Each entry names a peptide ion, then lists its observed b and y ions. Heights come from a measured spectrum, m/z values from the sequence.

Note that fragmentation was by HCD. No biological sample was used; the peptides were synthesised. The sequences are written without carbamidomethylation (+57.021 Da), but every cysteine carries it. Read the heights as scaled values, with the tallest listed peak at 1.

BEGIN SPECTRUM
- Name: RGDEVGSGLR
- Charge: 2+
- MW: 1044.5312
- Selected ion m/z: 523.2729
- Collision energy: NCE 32
mass/charge	Relative intensity	Annotation
175.12	1.00	y1
214.13	0.05	b2
288.20	0.04	y2
329.16	0.89	b3
432.26	0.05	y4
458.20	0.34	b4
489.28	0.20	y5
557.27	0.16	b5
588.35	0.43	y6
614.29	0.12	b6
701.32	0.20	b7
717.39	0.82	y7
758.34	0.64	b8
832.42	0.12	y8
871.43	0.55	b9
889.44	0.62	y9
END SPECTRUM

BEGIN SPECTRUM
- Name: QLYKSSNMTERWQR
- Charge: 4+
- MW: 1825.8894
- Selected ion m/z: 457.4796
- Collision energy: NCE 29
mass/charge	Relative intensity	Annotation
175.12	0.11	y1
242.15	0.02	b2
303.18	0.03	y2
323.18	0.11	y4++
387.70	0.17	y5++
438.23	0.74	y6++
474.90	0.18	y11+++
489.26	0.05	y3
503.75	0.59	y7++
529.26	0.17	y12+++
560.77	0.40	y8++
566.95	0.03	y13+++
604.29	0.67	y9++
647.80	1.00	y10++
711.85	0.17	y11++
793.38	0.02	y12++
END SPECTRUM

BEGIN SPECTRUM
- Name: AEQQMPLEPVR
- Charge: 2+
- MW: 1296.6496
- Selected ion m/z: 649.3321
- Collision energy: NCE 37
mass/charge	Relative intensity	Annotation
175.12	0.12	y1
201.09	0.14	b2
329.15	0.09	b3
355.71	0.06	y6++
371.24	0.32	y3
457.20	0.07	b4
500.28	0.07	y4
588.24	0.02	b5
613.37	0.05	y5
710.42	1.00	y6
841.46	0.30	y7
969.52	0.15	y8
1097.58	0.05	y9
END SPECTRUM